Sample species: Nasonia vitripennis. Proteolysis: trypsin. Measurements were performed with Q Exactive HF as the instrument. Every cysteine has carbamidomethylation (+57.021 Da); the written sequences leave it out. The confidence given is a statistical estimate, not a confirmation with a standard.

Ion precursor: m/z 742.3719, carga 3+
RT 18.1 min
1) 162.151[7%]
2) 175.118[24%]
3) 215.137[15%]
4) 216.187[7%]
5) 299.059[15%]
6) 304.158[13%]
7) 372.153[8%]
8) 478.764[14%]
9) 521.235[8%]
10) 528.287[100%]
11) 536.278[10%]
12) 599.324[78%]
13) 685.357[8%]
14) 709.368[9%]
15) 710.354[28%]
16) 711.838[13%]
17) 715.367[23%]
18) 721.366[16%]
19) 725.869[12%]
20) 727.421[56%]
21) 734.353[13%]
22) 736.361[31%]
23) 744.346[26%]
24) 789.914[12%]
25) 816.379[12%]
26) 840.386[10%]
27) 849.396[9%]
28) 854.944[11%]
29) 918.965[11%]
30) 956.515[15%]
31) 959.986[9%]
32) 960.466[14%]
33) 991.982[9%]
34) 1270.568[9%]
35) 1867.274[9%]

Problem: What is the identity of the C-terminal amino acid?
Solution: Arginine, i.e. R.

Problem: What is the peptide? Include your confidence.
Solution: {"ELM(ox)QEKHELDTQKAPNAAR": "99%"}

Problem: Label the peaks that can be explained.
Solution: 175.118 [y1], 215.137 [a2], 372.153 [b3-H2O], 478.764 [y9^2], 521.235 [b8^2], 528.287 [y5], 536.278 [y10^2], 599.324 [y6], 725.869 [y13^2], 727.421 [y7], 736.361 [p-H2O^3], 789.914 [y14^2], 956.515 [y9], 959.986 [y17-CH4SO^2], 991.982 [y17^2]